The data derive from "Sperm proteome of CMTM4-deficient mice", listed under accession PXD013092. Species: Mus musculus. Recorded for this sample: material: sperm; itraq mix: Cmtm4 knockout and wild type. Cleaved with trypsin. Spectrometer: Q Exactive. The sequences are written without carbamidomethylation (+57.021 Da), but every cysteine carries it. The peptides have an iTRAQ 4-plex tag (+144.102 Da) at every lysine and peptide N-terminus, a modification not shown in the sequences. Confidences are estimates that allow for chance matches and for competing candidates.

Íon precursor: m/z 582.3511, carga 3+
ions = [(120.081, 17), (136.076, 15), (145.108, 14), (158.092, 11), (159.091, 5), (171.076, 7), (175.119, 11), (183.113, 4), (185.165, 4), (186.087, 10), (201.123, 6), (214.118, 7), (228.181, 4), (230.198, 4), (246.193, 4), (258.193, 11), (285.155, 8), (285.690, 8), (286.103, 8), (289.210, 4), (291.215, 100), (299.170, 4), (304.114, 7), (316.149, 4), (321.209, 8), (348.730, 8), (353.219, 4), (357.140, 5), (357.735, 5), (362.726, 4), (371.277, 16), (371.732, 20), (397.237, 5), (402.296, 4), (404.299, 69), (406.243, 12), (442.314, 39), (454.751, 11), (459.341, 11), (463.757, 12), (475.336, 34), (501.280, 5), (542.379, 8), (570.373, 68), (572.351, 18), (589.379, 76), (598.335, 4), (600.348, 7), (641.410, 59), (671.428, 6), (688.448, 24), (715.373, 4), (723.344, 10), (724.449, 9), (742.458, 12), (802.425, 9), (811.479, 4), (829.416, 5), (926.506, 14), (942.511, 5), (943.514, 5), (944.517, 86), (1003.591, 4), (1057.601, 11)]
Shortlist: {"ILAQATSDLVNAIK": "secure"}
Modifications: only the fixed ones
Elemental formula: C72[13C]6H137N19[15N]2O23
Theoretical neutral mass: 1744.0338 Da
Share of listed intensity explained: 74%
Order not shown by the fragments: S7-D8
Explained peaks: 291.22: y1; 944.52: b8; 589.38: y4; 404.30: y2; 570.37: b4; 641.41: b5; 442.31: b3; 475.34: y3; 688.45: y5; 572.35: y4-NH3; 371.28: b2; 926.51: b8-H2O; 145.11: intact tag; 742.46: b6; 258.19: b1; 158.09: int(NA-CO); 1057.60: b9; 186.09: int(NA); 724.45: b6-H2O; 285.16: int(VNA); 542.38: a4; 286.10: int(TSD-H2O); 214.12: int(VN); 304.11: int(TSD); 299.17: int(NAI); 1003.59: y8; 316.15: int(SDL); 811.48: b7-H2O; 230.20: a1